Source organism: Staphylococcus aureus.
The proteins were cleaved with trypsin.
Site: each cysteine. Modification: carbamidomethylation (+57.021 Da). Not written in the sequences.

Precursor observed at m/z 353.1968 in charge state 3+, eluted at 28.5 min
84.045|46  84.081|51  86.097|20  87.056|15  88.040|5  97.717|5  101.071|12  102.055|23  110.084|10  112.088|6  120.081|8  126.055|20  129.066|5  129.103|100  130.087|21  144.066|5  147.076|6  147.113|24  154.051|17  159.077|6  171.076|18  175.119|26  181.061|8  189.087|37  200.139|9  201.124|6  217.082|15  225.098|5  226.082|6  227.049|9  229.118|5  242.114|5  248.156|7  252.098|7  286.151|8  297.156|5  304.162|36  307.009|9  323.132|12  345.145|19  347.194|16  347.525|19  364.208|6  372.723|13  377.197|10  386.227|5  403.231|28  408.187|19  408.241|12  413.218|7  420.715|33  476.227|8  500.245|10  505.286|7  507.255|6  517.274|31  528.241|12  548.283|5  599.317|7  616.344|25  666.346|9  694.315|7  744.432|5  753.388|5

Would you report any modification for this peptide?
No modifications to list.

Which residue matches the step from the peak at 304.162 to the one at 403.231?
Measured gap 99.069 versus residue mass 99.068: a match to valine (V).

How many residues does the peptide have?
9 amino acid residues.

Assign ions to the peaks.
* 175.119 = y1 +R
* 304.162 = y2 +E
* 403.231 = y3 +V
* 517.274 = y4 +N
* 616.344 = y5 +V
* 744.432 = y6 +K
* 372.723 = y6++
* 408.241 = y7++ +A
* 500.245 = y4-NH3
* 599.317 = y5-NH3
* 364.208 = y6-NH3++
* 225.098 = b2-H2O
* 226.082 = b2-NH3
* 101.071 = a1
* 286.151 = a3
* 347.194 = prec-H2O+++
* 347.525 = prec-NH3+++
* 84.045 = immonium E-H2O
* 84.081 = immonium K-NH3
* 87.056 = immonium N
* 102.055 = immonium E
* 112.088 = immonium R-NH3

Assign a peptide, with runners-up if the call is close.
* QNAKVNVER | 99%

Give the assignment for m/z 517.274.
m/z 517.274 is labelled y4, which refers to the last 4 residues (NVER), charge 1+.

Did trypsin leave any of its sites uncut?
Yes, 1: after K4.

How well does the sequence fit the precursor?
The error is +0.9 ppm relative to the theoretical m/z of 353.1965.